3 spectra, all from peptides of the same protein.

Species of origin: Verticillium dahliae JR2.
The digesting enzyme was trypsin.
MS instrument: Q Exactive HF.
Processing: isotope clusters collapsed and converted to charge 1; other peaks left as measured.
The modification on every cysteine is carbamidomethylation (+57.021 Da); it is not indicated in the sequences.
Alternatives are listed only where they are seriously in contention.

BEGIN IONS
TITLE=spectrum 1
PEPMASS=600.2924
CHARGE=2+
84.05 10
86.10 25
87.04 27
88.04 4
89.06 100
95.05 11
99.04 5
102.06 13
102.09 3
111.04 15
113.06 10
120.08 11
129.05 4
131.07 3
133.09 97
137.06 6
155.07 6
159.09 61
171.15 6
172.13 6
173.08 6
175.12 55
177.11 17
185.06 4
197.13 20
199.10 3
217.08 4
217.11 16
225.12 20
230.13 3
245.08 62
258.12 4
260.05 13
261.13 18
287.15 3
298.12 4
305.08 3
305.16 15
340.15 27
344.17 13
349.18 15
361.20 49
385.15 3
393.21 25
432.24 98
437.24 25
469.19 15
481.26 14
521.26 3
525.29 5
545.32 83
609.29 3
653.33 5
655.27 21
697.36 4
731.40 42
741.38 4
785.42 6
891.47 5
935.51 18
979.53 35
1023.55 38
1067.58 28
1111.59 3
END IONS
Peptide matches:
* [Gln->pyro-Glu]-QLDEWLAWR | fairly confident
Interpreted peaks: [(175.12, "y1"), (361.20, "y2"), (432.24, "y3"), (545.32, "y4"), (731.40, "y5"), (225.12, "b2"), (340.15, "b3"), (469.19, "b4"), (655.27, "b5"), (344.17, "y2-NH3"), (84.05, "a1"), (197.13, "a2"), (217.08, "int. DE-CO"), (230.13, "int. AW-CO"), (245.08, "int. DE"), (258.12, "int. AW"), (86.10, "L/I immonium"), (88.04, "D immonium"), (102.06, "E immonium"), (159.09, "W immonium")]

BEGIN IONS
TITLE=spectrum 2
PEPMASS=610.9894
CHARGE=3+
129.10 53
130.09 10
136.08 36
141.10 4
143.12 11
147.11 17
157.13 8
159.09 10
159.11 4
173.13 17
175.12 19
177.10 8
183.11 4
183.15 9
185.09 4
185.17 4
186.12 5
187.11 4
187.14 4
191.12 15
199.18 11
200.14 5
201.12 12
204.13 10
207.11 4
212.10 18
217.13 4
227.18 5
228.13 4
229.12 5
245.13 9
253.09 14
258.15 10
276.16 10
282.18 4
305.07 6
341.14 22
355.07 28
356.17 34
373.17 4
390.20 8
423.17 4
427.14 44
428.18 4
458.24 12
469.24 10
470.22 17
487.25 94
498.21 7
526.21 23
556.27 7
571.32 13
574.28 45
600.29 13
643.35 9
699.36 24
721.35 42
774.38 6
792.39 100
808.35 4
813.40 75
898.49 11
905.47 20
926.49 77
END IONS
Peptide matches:
* FAHPFVNLIAFSPNEK | confident
Interpreted peaks: [(147.11, "y1"), (276.16, "y2"), (390.20, "y3"), (487.25, "y4"), (574.28, "y5"), (721.35, "y6"), (792.39, "y7"), (905.47, "y8"), (356.17, "b3"), (600.29, "b5"), (699.36, "b6"), (813.40, "b7"), (926.49, "b8"), (129.10, "y1-H2O"), (130.09, "y1-NH3"), (258.15, "y2-H2O"), (373.17, "y3-NH3"), (469.24, "y4-H2O"), (470.22, "y4-NH3"), (556.27, "y5-H2O"), (774.38, "y7-H2O"), (191.12, "a2"), (898.49, "a8"), (185.09, "int. SP"), (199.18, "int. LI-CO"), (200.14, "int. NL-CO"), (212.10, "int. PN"), (217.13, "int. PF-CO"), (227.18, "int. LI"), (228.13, "int. NL"), (245.13, "int. PF"), (341.14, "int. PNE"), (428.18, "int. SPNE"), (458.24, "int. PFVN"), (571.32, "int. PFVNL")]

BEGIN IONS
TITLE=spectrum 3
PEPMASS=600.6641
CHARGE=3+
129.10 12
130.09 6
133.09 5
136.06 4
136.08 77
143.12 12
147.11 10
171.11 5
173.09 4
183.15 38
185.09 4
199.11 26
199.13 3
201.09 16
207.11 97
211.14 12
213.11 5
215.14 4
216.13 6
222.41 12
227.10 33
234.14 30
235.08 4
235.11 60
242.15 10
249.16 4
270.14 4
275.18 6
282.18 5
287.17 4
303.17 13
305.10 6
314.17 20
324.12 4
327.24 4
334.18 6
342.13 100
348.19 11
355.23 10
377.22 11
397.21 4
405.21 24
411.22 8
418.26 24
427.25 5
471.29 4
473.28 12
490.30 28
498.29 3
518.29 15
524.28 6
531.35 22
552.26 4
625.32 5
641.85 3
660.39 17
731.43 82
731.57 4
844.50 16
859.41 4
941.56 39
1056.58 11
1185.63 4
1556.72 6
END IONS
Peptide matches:
* AYLGLPEDPIAELLASK | confident
Interpreted peaks: [(147.11, "y1"), (234.14, "y2"), (418.26, "y4"), (531.35, "y5"), (660.39, "y6"), (731.43, "y7"), (844.50, "y8"), (941.56, "y9"), (471.29, "y9²⁺"), (1056.58, "y10"), (1185.63, "y11"), (641.85, "y12²⁺"), (235.11, "b2"), (348.19, "b3"), (405.21, "b4"), (518.29, "b5"), (859.41, "b8"), (129.10, "y1-H2O"), (130.09, "y1-NH3"), (216.13, "y2-H2O"), (287.17, "y3-H2O"), (207.11, "a2"), (377.22, "a4"), (490.30, "a5"), (143.12, "int. LG-CO"), (171.11, "int. LG"), (173.09, "int. AE-CO"), (183.15, "int. LP-CO"), (199.11, "int. PE-CO"), (201.09, "int. AE"), (211.14, "int. LP"), (227.10, "int. PE"), (282.18, "int. PIA"), (314.17, "int. IAE"), (324.12, "int. PED-H2O"), (334.18, "int. YLG"), (342.13, "int. PED"), (411.22, "int. PIAE"), (427.25, "int. IAEL"), (552.26, "int. PEDPI"), (136.08, "Y immonium")]

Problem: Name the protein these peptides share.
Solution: Eukaryotic translation initiation factor 3 subunit B (PRT1, A0A2J8DTU9).

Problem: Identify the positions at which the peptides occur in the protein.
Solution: FAHPFVNLIAFSPNEK (235-250), QLDEWLAWR (682-690), AYLGLPEDPIAELLASK (702-718).

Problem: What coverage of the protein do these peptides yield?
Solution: Residue count: 42 covered of 745 total (6%).